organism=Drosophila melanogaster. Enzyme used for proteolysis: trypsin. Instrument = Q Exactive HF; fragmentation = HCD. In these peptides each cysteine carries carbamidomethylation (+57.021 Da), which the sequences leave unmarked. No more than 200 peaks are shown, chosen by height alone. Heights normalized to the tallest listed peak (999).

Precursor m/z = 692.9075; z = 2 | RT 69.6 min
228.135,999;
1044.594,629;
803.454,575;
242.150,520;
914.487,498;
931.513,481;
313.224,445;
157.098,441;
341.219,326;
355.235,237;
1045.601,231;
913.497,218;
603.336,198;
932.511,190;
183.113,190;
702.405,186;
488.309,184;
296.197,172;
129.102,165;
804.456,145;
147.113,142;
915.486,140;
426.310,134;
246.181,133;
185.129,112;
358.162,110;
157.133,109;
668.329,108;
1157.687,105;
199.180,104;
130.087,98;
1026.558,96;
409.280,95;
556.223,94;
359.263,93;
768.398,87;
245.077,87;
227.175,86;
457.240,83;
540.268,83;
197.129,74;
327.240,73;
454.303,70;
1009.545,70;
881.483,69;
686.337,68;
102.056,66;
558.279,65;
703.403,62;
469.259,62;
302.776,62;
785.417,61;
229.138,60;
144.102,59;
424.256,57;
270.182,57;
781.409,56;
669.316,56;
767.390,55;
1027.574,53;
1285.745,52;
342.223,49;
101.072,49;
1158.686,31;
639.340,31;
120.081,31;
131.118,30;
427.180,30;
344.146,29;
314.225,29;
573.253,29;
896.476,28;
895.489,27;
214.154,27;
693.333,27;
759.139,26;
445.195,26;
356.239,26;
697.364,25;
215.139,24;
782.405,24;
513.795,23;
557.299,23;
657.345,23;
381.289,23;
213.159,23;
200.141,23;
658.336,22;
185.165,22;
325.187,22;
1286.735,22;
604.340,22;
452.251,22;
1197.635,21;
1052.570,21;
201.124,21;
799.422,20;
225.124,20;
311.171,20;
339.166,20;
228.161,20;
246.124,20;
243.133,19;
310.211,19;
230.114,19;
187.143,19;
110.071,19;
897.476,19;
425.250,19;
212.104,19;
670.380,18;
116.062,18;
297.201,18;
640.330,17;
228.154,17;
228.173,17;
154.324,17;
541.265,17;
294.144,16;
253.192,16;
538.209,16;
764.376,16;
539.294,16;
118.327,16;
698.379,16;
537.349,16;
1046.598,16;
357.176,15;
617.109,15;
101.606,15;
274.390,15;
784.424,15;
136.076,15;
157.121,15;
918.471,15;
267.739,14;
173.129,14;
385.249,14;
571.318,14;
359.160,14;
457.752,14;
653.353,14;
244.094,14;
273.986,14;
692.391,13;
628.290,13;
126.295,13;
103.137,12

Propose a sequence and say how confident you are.
VGALLQTVDELVK
Confidence: secure

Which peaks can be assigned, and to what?
147.113 -> y1; 246.181 -> y2; 359.263 -> y3; 488.309 -> y4; 603.336 -> y5; 702.405 -> y6; 803.454 -> y7; 931.513 -> y8; 1044.594 -> y9; 1157.687 -> y10; 1285.745 -> y12; 157.098 -> b2; 228.135 -> b3; 341.219 -> b4; 454.303 -> b5; 1026.558 -> b10; 130.087 -> y1-NH3; 228.173 -> y2-H2O; 913.497 -> y8-H2O; 914.487 -> y8-NH3; 513.795 -> y9-H2O^2; 129.102 -> a2; 200.141 -> a3; 313.224 -> a4; 426.310 -> a5; 157.133 -> internal AL-CO; 173.129 -> internal TV-CO; 183.113 -> internal TV-H2O; 185.129 -> internal AL; 185.165 -> internal LV-CO; 199.180 -> internal LL-CO; 201.124 -> internal TV; 212.104 -> internal QT-H2O; 213.159 -> internal LV; 214.154 -> internal LQ-CO; 215.139 -> internal EL-CO; 225.124 -> internal EL-H2O; 227.175 -> internal LL; 230.114 -> internal QT; 242.150 -> internal LQ; 243.133 -> internal EL; 245.077 -> internal DE; 344.146 -> internal VDE; 355.235 -> internal LLQ; 358.162 -> internal DEL; 445.195 -> internal TVDE; 101.072 -> imm. Q; 102.056 -> imm. E; 314.225 -> a4 iso1; 342.223 -> b4 iso1; 356.239 -> internal LLQ iso1; 604.340 -> y5 iso1; 703.403 -> y6 iso1; 804.456 -> y7 iso1; 915.486 -> y8-NH3 iso1; 932.511 -> y8 iso1; 1045.601 -> y9 iso1; 1046.598 -> y9 iso2; 1158.686 -> y10 iso1

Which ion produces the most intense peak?
The identity of the m/z 228.135 peak is b3: the first 3 residues (VGA), charge 1+.